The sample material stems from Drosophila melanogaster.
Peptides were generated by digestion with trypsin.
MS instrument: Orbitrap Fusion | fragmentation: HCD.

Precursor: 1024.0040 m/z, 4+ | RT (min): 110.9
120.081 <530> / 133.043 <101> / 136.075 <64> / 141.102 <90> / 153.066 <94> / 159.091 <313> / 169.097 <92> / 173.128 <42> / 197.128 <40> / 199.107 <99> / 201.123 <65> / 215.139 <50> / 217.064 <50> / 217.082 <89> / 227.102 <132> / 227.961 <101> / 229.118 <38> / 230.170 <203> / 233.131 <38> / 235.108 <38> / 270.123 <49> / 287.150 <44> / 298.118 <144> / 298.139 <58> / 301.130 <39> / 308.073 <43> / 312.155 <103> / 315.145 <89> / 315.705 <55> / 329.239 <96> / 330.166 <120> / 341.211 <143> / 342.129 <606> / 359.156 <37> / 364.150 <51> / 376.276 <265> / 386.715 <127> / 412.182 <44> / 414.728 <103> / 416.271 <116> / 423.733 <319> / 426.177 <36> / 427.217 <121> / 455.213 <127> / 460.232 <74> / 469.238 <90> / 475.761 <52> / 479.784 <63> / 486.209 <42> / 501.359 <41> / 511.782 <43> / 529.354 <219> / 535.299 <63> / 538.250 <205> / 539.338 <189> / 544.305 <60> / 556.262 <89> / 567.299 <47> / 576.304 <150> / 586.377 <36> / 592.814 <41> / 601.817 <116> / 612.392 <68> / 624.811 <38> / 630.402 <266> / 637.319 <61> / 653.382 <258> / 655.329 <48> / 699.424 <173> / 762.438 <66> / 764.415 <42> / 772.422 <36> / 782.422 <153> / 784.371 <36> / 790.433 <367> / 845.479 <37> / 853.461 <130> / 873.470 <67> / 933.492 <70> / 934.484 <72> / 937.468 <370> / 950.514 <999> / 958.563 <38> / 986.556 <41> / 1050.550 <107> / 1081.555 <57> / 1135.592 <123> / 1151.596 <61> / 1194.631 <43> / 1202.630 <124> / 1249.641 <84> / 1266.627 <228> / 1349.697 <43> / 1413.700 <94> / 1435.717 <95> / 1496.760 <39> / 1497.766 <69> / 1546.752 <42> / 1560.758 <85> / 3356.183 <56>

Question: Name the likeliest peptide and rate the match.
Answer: (tmt)-VSLTC(cam)M(ox)ITDFFPEDITVEWQWNGQPAENYK(tmt), confident, 99%

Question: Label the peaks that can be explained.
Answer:
imm(F): 120.081
imm(C(cam)): 133.043
imm(Y): 136.075
internal PA-CO: 141.102
imm(W): 159.091
internal PA: 169.097
internal SL-CO: 173.128
internal LT-H2O: 197.128
internal PE-CO: 199.107
internal SL: 201.123
internal LT: 215.139
internal TD: 217.082
internal PE: 227.102
internal DI: 229.118
intact tag: 230.170
internal WQ-CO: 287.150
internal PAE: 298.139
internal WN: 301.130
internal C(cam)M(ox): 308.073
internal ITD-H2O: 312.155
internal WQ: 315.145
b1: 329.239
internal ITD: 330.166
internal PED: 342.129
internal TDF: 364.150
y1: 376.276
internal PAEN: 412.182
b2: 416.271
internal PEDI: 455.213
y6 2+: 475.761
internal QWNG: 486.209
a3: 501.359
b3: 529.354
y2: 539.338
internal PEDIT: 556.262
b4-H2O: 612.392
b4: 630.402
y3: 653.382
internal PEDITV: 655.329
a5: 762.438
y4-H2O: 764.415
b5-H2O: 772.422
y4: 782.422
b5: 790.433
y5: 853.461
b6-CH4SO: 873.470
y6-NH3: 933.492
b6: 937.468
y6: 950.514
b7-CH4SO: 986.556
b7: 1050.550
y8: 1135.592
b8: 1151.596
b9-CH4SO: 1202.630
y9: 1249.641
b9: 1266.627
b10-CH4SO: 1349.697
b10: 1413.700
y10: 1435.717
b11-CH4SO: 1496.760
b11-CH4SO 13C: 1497.766
y11-NH3: 1546.752
b11: 1560.758

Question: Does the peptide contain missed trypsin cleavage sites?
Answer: No site was missed.